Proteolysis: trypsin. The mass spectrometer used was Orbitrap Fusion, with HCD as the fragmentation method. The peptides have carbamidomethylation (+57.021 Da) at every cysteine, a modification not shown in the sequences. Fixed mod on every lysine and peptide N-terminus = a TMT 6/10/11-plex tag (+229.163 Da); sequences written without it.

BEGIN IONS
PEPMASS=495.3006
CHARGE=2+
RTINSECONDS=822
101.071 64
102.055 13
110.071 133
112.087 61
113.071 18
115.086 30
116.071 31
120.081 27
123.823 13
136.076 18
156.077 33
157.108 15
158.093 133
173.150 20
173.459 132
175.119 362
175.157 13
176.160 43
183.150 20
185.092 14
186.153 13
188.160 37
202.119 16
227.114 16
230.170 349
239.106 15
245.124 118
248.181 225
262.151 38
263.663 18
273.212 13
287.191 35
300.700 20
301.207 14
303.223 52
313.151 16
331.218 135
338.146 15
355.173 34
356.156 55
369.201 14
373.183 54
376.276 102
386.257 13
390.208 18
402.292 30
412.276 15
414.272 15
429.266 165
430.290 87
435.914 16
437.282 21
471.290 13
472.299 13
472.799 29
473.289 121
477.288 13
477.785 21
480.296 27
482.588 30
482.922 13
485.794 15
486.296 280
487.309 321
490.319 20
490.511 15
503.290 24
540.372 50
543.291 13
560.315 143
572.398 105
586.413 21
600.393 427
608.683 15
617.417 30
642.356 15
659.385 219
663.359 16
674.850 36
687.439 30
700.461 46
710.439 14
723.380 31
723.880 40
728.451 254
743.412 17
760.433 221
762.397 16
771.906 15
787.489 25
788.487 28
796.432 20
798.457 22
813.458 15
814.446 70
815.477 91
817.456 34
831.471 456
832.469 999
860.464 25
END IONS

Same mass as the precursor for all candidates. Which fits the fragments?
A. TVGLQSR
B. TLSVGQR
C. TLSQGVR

A, i.e. TVGLQSR. b and y ions that find a matching peak: 12 for A, 4 for B and 4 for C.

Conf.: high, 99%
Peak assignments: 101.071: Q immonium; 112.087: R-NH3 immonium; 157.108: y1-H2O; 158.093: y1-NH3; 175.119: y1; 230.170: cleaved tag; 245.124: y2-NH3; 262.151: y2; 303.223: a1; 331.218: b1; 373.183: y3-NH3; 390.208: y3; 402.292: a2; 412.276: b2-H2O; 430.290: b2; 486.296: prec-H2O 2+; 487.309: b3; 503.290: y4; 543.291: y5-NH3; 560.315: y5; 572.398: a4; 600.393: b4; 642.356: y6-NH3; 659.385: y6; 700.461: a5; 710.439: b5-H2O; 728.451: b5; 787.489: a6; 798.457: b6-NH3; 815.477: b6